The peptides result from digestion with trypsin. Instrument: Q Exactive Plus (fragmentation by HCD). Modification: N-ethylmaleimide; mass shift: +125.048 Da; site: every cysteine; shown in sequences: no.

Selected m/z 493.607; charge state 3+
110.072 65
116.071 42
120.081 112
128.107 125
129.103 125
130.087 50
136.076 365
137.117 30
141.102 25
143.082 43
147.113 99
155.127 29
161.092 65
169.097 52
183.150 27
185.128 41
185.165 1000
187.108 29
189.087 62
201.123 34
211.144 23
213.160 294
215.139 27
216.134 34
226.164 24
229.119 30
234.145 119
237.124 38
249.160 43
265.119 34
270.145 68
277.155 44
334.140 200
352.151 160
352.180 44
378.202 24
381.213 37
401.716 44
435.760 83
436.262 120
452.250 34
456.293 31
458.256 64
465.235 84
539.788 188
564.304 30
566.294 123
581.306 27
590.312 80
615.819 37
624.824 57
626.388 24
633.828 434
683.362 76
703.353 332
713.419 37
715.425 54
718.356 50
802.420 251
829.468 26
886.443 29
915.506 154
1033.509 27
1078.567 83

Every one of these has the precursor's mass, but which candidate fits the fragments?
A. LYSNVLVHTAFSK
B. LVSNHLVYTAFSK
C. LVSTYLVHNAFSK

Candidate C.

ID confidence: confident
Peak identities: 147.113 is y1; 234.145 is y2; 381.213 is y3; 452.250 is y4; 566.294 is y5; 703.353 is y6; 352.180 is y6^2+; 802.420 is y7; 401.716 is y7^2+; 915.506 is y8; 458.256 is y8^2+; 1078.567 is y9; 539.788 is y9^2+; 590.312 is y10^2+; 633.828 is y11^2+; 683.362 is y12^2+; 213.160 is b2; 564.304 is b5; 129.103 is y1-H2O; 130.087 is y1-NH3; 216.134 is y2-H2O; 581.306 is y10-H2O^2+; 624.824 is y11-H2O^2+; 185.165 is a2; 161.092 is int ST-CO; 169.097 is int VS-H2O; 187.108 is int VS; 189.087 is int ST; 237.124 is int TY-CO; 249.160 is int YL-CO; 265.119 is int TY; 277.155 is int YL; 334.140 is int STY-H2O; 352.151 is int STY; 378.202 is int TYL; 465.235 is int STYL; 110.072 is immonium H; 120.081 is immonium F; 136.076 is immonium Y